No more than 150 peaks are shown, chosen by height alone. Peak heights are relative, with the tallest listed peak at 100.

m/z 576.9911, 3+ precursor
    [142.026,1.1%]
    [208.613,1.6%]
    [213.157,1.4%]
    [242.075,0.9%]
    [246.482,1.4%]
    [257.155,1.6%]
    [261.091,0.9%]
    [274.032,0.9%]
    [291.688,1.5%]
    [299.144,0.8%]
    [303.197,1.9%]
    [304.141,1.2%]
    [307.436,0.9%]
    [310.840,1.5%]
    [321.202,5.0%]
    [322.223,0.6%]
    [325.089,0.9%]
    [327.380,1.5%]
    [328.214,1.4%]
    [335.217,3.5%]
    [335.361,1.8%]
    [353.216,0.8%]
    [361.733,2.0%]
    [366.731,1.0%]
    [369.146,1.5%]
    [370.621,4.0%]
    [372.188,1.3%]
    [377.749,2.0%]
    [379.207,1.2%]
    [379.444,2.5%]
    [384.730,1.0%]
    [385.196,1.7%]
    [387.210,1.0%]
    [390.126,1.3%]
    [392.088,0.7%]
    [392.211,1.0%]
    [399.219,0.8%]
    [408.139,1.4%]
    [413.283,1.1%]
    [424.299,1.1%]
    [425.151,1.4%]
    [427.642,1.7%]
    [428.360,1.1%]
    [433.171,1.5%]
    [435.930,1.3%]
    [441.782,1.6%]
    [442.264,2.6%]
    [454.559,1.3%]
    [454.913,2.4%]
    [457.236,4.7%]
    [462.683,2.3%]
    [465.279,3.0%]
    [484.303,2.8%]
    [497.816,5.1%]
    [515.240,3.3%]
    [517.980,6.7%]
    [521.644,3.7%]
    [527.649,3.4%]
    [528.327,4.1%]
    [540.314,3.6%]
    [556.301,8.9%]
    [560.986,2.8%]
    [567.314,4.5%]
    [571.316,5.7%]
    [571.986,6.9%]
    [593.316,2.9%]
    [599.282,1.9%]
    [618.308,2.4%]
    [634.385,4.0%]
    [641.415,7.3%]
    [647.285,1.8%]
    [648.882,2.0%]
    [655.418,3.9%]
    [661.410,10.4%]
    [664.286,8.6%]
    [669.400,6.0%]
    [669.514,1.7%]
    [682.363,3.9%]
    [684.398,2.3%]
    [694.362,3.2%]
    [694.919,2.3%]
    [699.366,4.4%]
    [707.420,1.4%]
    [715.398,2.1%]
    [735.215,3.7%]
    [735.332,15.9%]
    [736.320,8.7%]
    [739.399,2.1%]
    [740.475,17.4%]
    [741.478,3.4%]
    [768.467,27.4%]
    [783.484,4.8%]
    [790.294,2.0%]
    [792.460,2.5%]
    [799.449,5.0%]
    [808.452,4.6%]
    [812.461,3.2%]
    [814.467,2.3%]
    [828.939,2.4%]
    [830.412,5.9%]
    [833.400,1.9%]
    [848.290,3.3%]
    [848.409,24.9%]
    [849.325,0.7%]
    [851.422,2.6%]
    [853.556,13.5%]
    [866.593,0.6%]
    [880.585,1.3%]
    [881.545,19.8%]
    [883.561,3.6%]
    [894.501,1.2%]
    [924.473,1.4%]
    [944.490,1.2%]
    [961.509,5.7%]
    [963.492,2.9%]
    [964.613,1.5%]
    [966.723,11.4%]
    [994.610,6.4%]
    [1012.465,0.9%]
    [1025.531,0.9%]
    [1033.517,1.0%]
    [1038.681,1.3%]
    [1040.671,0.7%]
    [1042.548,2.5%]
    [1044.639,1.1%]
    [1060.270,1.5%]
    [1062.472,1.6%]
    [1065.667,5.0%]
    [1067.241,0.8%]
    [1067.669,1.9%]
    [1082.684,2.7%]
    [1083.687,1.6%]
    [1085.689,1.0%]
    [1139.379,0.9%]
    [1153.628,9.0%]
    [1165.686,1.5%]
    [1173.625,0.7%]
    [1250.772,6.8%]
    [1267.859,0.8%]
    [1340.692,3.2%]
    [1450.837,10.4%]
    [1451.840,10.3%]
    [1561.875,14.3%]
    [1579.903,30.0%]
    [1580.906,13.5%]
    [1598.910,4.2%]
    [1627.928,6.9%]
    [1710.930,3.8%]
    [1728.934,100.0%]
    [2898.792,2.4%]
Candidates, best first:
  [Acetyl]-ASKRALVILAKGAEEM, 99%
Modifications: acetylation on the N-terminus
Molecular formula: C75H133N21O23S
Theoretical neutral mass: 1727.9604 Da
Mass error: -5.2 ppm
Bond coverage: 11 of 15
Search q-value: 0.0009
Taxon: Mus musculus
Order not fixed by the main ion series: S2-A5, K11-G12
Assignments:
| m/z | ion |
|---|---|
| 1579.903 | b15 |
| 768.467 | b7 |
| 848.409 | y8 |
| 881.545 | b8 |
| 740.475 | a7 |
| 735.332 | y7 |
| 1561.875 | b15-H2O |
| 1580.906 | b15 13C |
| 853.556 | a8 |
| 1450.837 | b14 |
| 661.410 | b13^2+ |
| 1451.840 | b14 13C |
| 664.286 | y6 |
| 1250.772 | b12 |
| 669.400 | b6 |
| 830.412 | y8-H2O |
| 961.509 | y9 |
| 571.316 | p-NH3^3+ |
| 497.816 | b9^2+ |
| 799.449 | y15-H2O^2+ |
| 1065.667 | b10 |
| 808.452 | y15^2+ |
| 1598.910 | y15-NH3 |
| 741.478 | a7 13C |
| 1042.548 | y10-H2O |
| 408.139 | y3 |
| 390.126 | y3-H2O |
| 384.730 | b7^2+ |
| 261.091 | y2-H2O |
| 1173.625 | y11 |

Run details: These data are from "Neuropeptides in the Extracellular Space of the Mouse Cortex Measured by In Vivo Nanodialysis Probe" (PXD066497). The origin of the sample is Mus musculus. The experiment did not involve protease digestion of the sample. The instrument was timsTOF Pro.